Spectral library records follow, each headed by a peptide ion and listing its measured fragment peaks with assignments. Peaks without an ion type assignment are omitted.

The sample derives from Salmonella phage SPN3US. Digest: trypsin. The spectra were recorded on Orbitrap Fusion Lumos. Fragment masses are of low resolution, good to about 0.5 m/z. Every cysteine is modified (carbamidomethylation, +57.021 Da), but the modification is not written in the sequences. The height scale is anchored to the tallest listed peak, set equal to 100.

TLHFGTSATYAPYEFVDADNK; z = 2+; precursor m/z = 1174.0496
[110.0 69] = immonium H
[261.1 45] = y2
[334.2 21] = b3-H2O
[352.1 100] = b3
[376.3 26] = y3
[447.2 39] = y4
[499.2 39] = b4
[562.2 48] = y5
[563.2 14] = y5+i
[657.2 16] = b6
[661.2 28] = y6
[707.3 16] = y12-H2O²⁺
[744.3 15] = b7
[797.4 17] = b8-H2O
[808.3 21] = y7
[916.5 24] = b9
[937.4 30] = y8
[1150.5 21] = b11
[1197.5 36] = y10
Estimated confidence: confident, 99%